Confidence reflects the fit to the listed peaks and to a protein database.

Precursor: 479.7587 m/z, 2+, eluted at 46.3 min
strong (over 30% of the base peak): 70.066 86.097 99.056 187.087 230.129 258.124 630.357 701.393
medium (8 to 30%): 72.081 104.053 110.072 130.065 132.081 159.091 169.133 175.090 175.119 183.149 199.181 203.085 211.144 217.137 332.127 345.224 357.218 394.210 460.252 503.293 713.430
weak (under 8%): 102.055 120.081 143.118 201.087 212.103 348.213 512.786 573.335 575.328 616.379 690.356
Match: AWAGIDVAR [99%]
Formula: C43H67N13O12
Monoisotopic mass: 957.5032 Da
Protein: Type I secretion outer membrane protein, TolC family (Pden_2727, A1B5L7)
Residues: 343-351
Observed mass: 957.503 Da
Order not shown by the fragments: A1-W2, V7-A8
Interpreted peaks: y7 (701.393); imm. L/I (86.097); b2 (258.124); a2 (230.129); y6 (630.357); y3 (345.224); imm. V (72.081); y1 (175.119); y4 (460.252); imm. W (159.091); y5 (573.335)

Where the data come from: The sample originates from Paracoccus denitrificans SD1. The sample: material: cells. The proteins had been digested by trypsin. Fragmentation by HCD; spectra measured on Orbitrap Exploris 480.